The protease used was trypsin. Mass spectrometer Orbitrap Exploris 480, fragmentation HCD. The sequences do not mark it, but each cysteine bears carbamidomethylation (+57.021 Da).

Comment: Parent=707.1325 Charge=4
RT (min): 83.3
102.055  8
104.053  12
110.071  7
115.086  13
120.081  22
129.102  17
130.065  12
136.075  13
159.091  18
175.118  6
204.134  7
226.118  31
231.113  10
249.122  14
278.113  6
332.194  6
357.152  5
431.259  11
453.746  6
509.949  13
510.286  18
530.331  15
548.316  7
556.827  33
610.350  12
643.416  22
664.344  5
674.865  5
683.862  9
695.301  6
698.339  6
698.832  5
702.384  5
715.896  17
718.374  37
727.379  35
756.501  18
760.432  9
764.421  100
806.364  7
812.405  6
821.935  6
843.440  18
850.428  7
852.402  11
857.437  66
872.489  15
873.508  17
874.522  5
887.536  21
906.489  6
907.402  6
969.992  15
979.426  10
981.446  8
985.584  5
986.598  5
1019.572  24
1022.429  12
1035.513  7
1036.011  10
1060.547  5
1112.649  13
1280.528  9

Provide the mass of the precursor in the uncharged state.
Neutral mass: 2824.501 Da; formula: (m/z − 1.00728) × 4.

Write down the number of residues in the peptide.
A total of 25 residues.

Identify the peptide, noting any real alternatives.
TLNRNGLHLPSYSPYPQMIIVVQGK - high, 99%

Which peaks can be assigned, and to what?
104.053,Imm-M
110.071,Imm-H
129.102,y1-H2O
136.075,Imm-Y
204.134,y2
226.118,int. PQ
332.194,y3
431.259,y4
453.746,b8++
510.286,b9++
530.331,y5
548.316,y10-NH3++
556.827,y10++
643.416,y6
674.865,b12-H2O++
683.862,b12++
695.301,int. PSYSPY
718.374,b13-H2O++
727.379,b13++
756.501,y7
857.437,b15++
887.536,y8
906.489,b8
969.992,b17++
1019.572,b9
1035.513,b18++
1036.011,b18++ isotope
1112.649,y10

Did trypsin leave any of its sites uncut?
1 found, after R4.

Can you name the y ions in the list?
y2, y3, y4, y5, y6, y7, y8 and y10.